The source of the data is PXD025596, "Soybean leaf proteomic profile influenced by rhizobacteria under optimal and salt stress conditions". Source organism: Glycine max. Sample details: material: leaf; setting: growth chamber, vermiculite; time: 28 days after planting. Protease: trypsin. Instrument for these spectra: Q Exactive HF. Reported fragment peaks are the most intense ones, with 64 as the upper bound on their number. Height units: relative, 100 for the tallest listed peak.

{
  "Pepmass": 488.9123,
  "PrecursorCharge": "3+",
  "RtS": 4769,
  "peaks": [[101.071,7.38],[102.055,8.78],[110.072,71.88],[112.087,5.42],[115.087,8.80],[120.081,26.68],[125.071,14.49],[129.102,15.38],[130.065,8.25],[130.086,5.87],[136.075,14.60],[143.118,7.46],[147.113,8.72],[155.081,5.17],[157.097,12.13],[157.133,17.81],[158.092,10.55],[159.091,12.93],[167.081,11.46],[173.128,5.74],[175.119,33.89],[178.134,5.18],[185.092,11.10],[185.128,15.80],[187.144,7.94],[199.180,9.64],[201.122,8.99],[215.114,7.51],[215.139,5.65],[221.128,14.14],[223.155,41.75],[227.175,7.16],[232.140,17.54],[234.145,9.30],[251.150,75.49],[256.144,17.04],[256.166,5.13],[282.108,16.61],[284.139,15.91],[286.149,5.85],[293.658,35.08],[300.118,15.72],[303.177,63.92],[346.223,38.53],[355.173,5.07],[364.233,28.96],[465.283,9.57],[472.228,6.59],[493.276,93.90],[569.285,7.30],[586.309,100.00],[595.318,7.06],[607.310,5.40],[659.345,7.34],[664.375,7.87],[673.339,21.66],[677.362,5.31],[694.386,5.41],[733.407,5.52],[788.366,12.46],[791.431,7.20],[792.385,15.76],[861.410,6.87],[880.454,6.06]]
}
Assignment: HLLEPSDSPWAGR (0.99)
Modifications: none | Calculated monoisotopic mass: 1463.7157 Da | Error: -0.4 ppm | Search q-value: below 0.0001 | Protein: NAD-dependent epimerase/dehydratase domain-containing protein (GLYMA_12G084100, A0A0R0H2Q4) | Position in protein: 53-65
Peak assignments: 102.055 (imm(E)); 110.072 (imm(H)); 112.087 (imm(R-NH3)); 157.097 (int. PS-CO); 158.092 (y1-NH3); 159.091 (imm(W)); 167.081 (int. PS-H2O); 175.119 (y1); 185.092 (int. PS); 199.180 (int. LL-CO); 215.114 (y2-NH3); 223.155 (a2); 227.175 (int. LL); 232.140 (y2); 251.150 (b2); 256.144 (int. PW-CO); 282.108 (int. PSD-H2O); 284.139 (int. PW); 286.149 (y3-NH3); 293.658 (y5(2+)); 300.118 (int. PSD); 303.177 (y3); 346.223 (b3-H2O); 355.173 (int. PWA); 364.233 (b3); 465.283 (a4); 472.228 (y4-NH3); 493.276 (b4); 569.285 (y5-NH3); 586.309 (y5); 659.345 (b6-H2O); 673.339 (y6); 677.362 (b6); 788.366 (y7); 792.385 (b7); 861.410 (b8-H2O)